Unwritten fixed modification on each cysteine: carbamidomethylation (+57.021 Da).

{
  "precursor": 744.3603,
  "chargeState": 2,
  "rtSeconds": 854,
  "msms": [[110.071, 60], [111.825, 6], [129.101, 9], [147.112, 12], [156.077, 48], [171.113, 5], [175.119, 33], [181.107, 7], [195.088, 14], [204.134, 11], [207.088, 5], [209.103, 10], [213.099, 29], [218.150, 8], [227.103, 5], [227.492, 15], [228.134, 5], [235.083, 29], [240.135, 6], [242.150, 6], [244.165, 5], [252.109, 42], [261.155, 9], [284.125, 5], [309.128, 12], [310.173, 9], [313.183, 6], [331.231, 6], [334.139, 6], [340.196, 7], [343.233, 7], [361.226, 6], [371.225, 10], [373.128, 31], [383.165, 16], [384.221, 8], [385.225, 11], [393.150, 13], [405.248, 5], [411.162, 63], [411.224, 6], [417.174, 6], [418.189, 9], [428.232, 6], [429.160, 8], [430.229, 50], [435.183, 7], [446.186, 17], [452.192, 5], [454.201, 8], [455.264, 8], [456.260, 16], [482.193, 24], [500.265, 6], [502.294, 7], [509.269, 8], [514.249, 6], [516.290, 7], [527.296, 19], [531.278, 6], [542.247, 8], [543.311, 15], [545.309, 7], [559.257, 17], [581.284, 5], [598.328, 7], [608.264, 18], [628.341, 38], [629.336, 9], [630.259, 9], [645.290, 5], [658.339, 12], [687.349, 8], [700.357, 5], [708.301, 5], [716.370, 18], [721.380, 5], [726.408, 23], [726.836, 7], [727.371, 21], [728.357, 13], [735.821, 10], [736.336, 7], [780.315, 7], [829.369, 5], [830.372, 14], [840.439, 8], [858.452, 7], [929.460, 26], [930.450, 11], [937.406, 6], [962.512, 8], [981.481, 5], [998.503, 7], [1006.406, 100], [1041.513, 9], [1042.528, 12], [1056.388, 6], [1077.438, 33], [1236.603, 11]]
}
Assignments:
- 156.077: y1
- 213.099: y2
- 373.128: y3
- 630.259: y6
- 830.372: y8
- 929.460: y9
- 1042.528: y10
- 1236.603: y12
- 687.349: y13^2+
- 252.109: b2
- 309.128: b3
- 446.186: b4
- 658.339: b6
- 858.452: b8
- 195.088: y2-H2O
- 581.284: y11-H2O^2+
- 235.083: b2-NH3
- 429.160: b4-NH3
- 542.247: b5-NH3
- 840.439: b8-H2O
- 998.503: b10-H2O
- 418.189: a4
- 371.225: internal-VTVA
- 110.071: Imm-H
Assignment: NHGHIVTVASVCGH (prob. 99%)
Mods: only the fixed ones | Molecular formula: C62H98N22O19S | Monoisotopic mass: 1486.7099 Da | Precursor error: -2.6 ppm | Cleavages seen: 10 of 13 | Taxon: Bos taurus | Precursor neutral mass: 1486.706 Da | Peptide ends: one end was not made by the enzyme

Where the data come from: The sample is from Bos taurus. Sample conditions: strain: Holstein; material: rumen epithelium. Digested with trypsin. The instrument in this experiment was Q Exactive HF; ions were fragmented by HCD.